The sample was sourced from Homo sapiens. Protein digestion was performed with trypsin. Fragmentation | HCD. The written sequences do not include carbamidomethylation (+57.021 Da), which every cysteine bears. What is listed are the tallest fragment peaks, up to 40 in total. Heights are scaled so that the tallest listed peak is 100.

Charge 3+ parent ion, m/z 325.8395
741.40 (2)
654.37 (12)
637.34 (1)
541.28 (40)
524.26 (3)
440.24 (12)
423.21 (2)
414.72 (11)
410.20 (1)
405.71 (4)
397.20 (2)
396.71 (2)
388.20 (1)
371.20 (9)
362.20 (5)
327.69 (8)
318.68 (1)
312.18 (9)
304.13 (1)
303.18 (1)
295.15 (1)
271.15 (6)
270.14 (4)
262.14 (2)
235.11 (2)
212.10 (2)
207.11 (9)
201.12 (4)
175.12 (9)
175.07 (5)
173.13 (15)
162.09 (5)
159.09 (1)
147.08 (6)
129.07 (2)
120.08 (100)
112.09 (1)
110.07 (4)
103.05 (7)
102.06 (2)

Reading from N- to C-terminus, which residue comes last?
Arginine, written R.

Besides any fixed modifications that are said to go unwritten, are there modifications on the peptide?
None to report.

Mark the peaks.
y1 175.12 | y2 312.18 | y3 440.24 | y4 541.28 | y4++ 271.15 | y5 654.37 | y5++ 327.69 | y6 741.40 | y6++ 371.20 | y7++ 414.72 | b2 235.11 | y2-NH3 295.15 | y3-NH3 423.21 | y4-NH3 524.26 | y4-H2O++ 262.14 | y5-NH3 637.34 | y5-H2O++ 318.68 | y6-H2O++ 362.20 | y7-H2O++ 405.71 | b3-H2O 304.13 | a2 207.11 | internal-SS-CO 147.08 | internal-SL-CO 173.13 | internal-SS 175.07 | internal-SL 201.12 | imm(H) 110.07 | imm(R-NH3) 112.09 | imm(F) 120.08

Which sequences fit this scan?
FSSLTQHR
Estimated probability: 99%